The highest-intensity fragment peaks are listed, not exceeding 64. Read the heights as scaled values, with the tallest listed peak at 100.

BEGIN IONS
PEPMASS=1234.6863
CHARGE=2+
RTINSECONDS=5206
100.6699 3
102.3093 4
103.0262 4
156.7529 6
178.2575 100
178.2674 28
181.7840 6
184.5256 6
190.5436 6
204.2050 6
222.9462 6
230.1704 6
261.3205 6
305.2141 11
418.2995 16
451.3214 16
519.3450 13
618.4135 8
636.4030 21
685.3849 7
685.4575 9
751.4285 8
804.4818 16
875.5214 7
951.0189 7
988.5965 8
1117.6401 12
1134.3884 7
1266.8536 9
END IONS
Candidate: (tmtpro)-LTVADALEPVQFEDGQK(tmtpro), probability 0.99
Modified residues: a TMTpro tag on the N-terminus and a TMTpro tag on K17
Calculated monoisotopic mass: 2467.3456 Da
Precursor error: +5.1 ppm
Backbone bonds with an ion: 10 of 16
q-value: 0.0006
Source protein: cAMP-dependent protein kinase type I-alpha regulatory subunit (Prkar1a, Q9DBC7)
Taxon: Mus musculus
Measured neutral mass: 2467.358 Da
Order not shown by the fragments: A4-D5, P9-E13, G15-Q16
Identified fragments: [(305.2141, "cleaved tag"), (418.2995, "b1"), (451.3214, "y1"), (519.3450, "b2"), (618.4135, "b3"), (636.4030, "y3"), (751.4285, "y4"), (804.4818, "b5"), (875.5214, "b6"), (988.5965, "b7"), (1117.6401, "b8")]

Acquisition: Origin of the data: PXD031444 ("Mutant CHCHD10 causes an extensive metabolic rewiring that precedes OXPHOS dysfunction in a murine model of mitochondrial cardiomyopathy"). organism=Mus musculus. Experimental condition: material: heart. Protease used: trypsin. Measured on Orbitrap Fusion Lumos (HCD).